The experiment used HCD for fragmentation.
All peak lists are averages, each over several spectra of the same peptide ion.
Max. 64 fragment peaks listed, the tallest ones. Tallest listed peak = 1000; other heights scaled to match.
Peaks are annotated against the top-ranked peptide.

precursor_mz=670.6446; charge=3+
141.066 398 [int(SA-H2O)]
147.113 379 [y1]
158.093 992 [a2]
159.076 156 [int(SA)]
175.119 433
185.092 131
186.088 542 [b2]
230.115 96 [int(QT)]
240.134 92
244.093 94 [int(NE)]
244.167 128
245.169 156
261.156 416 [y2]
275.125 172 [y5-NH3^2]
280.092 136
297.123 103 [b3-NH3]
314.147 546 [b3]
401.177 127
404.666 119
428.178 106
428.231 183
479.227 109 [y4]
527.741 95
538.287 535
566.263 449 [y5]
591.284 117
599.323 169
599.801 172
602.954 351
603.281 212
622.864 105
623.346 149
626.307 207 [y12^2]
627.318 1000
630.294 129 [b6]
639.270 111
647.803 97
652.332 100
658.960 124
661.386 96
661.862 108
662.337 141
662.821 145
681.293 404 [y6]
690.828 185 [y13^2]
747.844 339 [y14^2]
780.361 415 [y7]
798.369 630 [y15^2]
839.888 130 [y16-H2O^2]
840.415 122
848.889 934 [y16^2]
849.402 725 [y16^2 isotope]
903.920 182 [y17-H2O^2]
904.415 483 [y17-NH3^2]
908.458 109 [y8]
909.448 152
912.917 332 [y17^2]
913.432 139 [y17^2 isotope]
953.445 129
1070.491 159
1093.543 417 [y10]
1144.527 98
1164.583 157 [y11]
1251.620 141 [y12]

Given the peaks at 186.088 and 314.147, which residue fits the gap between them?
Gap of 128.059 observed, consistent with residue mass 128.059 for glutamine (Q).

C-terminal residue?
Lysine, symbol K.

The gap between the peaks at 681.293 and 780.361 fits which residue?
The step is 99.068; valine (V) has residue mass 99.068 and matches it.

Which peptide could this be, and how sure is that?
NAQTTNESAGQKVDSSMNK, very strong, 99%

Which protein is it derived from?
Osmotically-inducible protein Y (osmY, P0AFH8), residues 31 to 49.

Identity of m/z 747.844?
The signal at m/z 747.844 corresponds to y14^2, namely the last 14 residues (NESAGQKVDSSMNK), charge 2+.